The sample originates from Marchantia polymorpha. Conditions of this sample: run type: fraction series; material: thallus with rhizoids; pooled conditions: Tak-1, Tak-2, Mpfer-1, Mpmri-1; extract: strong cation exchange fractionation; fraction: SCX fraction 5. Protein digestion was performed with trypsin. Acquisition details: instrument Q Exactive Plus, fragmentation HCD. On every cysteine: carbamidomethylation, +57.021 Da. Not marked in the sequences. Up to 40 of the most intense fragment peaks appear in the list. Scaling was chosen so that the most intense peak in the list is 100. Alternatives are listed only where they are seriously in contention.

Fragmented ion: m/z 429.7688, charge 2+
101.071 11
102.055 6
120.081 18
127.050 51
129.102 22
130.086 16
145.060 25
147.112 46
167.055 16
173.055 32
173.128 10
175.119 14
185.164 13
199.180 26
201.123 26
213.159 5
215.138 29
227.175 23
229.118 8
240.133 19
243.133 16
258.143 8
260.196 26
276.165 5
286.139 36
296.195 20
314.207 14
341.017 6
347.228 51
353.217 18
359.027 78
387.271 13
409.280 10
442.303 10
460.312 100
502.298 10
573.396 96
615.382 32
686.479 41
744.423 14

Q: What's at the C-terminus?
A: That is lysine (K).

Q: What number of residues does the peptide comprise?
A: Residue count: 8.

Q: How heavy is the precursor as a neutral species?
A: Taking the proton mass 1.00728 off the m/z and then multiplying by 2 gives 857.523 Da.

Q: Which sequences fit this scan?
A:
  GDLLLSIK (0.99)

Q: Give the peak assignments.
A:
129.102 → y1-H2O+
130.086 → y1-NH3+
145.060 → a2+
147.112 → y1+
173.055 → b2+
173.128 → int LS-CO
199.180 → int LL-CO
201.123 → int LS
227.175 → int LL
229.118 → int DL
258.143 → a3+
260.196 → y2+
286.139 → b3+
296.195 → int LLS-H2O
314.207 → int LLS
347.228 → y3+
442.303 → y4-H2O+
460.312 → y4+
573.396 → y5+
686.479 → y6+

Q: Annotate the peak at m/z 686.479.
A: At m/z 686.479: y6+, corresponding to the last 6 residues (LLLSIK), charge 1+.

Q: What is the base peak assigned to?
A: At m/z 460.312 the ion is y4+, which denotes the last 4 residues (LSIK), charge 1+.

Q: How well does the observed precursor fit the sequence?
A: The error is +1.0 ppm, given a calculated m/z of 429.7684.